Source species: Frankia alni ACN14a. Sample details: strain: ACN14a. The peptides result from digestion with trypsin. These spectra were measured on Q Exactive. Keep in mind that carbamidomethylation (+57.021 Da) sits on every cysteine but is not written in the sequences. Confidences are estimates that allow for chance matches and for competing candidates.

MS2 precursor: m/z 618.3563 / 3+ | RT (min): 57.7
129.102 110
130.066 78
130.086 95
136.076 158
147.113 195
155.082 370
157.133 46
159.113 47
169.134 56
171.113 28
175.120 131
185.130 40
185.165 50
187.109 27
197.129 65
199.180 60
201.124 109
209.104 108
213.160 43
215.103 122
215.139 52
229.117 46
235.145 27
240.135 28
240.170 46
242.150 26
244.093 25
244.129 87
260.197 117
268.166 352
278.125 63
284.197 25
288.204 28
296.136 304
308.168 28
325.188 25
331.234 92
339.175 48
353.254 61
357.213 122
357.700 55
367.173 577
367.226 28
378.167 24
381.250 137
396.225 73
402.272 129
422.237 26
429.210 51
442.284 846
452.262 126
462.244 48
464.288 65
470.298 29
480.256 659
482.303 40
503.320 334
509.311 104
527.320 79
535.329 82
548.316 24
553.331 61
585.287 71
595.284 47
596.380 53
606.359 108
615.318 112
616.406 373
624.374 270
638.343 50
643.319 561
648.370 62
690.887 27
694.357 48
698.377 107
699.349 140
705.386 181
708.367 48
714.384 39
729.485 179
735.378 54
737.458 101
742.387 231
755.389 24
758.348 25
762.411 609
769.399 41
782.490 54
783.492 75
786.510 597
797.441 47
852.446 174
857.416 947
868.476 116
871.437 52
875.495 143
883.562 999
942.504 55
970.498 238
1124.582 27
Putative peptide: SAHALYVDLPGLLTAAIK, 99%
Modifications: none; Molecular formula: C86H141N21O24; Monoisotopic mass: 1852.0458 Da; Cleavages seen: 15 of 17; Species: Frankia alni; Precursor neutral mass: 1852.047 Da
Ions assigned: 883.562: y_9+, 857.416: b_8+, 442.284: y_9++, 480.256: b_5+, 786.510: y_8+, 367.173: b_4+, 643.319: b_6+, 616.406: y_6+, 155.082: int. PG, 268.166: int. LPG, 503.320: y_5+, 296.136: b_3+, 970.498: b_9+, 742.387: b_7+, 147.113: y_1+, 729.485: y_7+, 136.076: imm. Y, 381.250: int. LPGL, 402.272: y_4+, 452.262: a_5+, 215.103: int. VD, 357.213: int. LTAA, 260.197: y_2+, 129.102: y_1-H2O+, 201.124: int. DL-CO, 209.104: int. AH, 130.086: y_1-NH3+, 331.234: y_3+, 244.129: int. TAA, 197.129: int. LT-H2O, 278.125: b_3-H2O+, 553.331: int. PGLLTA, 942.504: a_9+, 215.139: int. LT, 429.210: b_8++, 462.244: b_5-H2O+, 339.175: a_4+, 797.441: b_16++, 229.117: int. DL, 157.133: int. AL-CO, 185.130: int. AL, 171.113: int. GL, 187.109: int. VD-CO, 1124.582: b_11+, 284.197: int. GLL, 378.167: int. YVD
Probably co-isolated: IVNEELVAILGGGTTTLR (3+), giving 175.120: y_1+, 213.160: b_2+, 288.204: y_2+, 585.287: b_5+, 648.370: y_6+, 698.377: b_6+, 705.386: y_7+, 762.411: y_8+, 868.476: b_8+, 875.495: y_9+